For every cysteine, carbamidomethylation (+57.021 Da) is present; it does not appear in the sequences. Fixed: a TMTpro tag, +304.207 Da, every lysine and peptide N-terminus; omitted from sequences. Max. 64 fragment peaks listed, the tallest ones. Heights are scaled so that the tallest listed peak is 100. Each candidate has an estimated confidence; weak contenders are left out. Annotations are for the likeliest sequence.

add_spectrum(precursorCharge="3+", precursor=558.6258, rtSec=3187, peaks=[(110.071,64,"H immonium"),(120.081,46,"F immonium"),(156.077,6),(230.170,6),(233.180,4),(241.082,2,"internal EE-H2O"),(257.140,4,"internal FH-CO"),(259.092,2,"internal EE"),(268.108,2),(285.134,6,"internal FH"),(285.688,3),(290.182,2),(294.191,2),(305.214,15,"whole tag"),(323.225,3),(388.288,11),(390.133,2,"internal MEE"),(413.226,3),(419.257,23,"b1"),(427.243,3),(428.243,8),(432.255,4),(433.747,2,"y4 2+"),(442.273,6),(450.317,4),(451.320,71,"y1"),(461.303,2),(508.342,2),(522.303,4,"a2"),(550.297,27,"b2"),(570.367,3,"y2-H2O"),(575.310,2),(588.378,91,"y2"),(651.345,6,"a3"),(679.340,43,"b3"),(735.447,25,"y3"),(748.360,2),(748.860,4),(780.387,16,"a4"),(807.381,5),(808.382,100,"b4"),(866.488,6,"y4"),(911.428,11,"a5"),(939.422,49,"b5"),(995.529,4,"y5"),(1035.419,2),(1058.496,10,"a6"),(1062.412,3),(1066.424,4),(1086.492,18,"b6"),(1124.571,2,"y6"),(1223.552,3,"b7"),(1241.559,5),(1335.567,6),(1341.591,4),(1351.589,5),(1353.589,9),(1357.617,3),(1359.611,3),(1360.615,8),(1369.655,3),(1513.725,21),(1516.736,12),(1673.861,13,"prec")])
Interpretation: NMEEMFHK 99%
Modifications: only the fixed ones
Chemical formula: C61[13C]14H118N14[15N]4O20S2
Monoisotopic mass: 1672.8562 Da
Precursor error: -0.4 ppm
Explained intensity: 79%
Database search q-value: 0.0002
From protein: Voltage-dependent calcium channel subunit alpha-2/delta-3 (Cacna2d3, Q8CFG5)
Taxon: Rattus norvegicus

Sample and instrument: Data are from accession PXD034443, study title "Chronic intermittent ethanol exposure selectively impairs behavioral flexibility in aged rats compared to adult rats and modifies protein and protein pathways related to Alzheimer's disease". The sample derives from Rattus norvegicus. Sample conditions: material: hippocampus; time: aged (70 weeks old at start); tmt mix: ethanol gavage and water gavage rats; fraction: 17. Proteolysis: trypsin. MS/MS acquired on Q Exactive HF.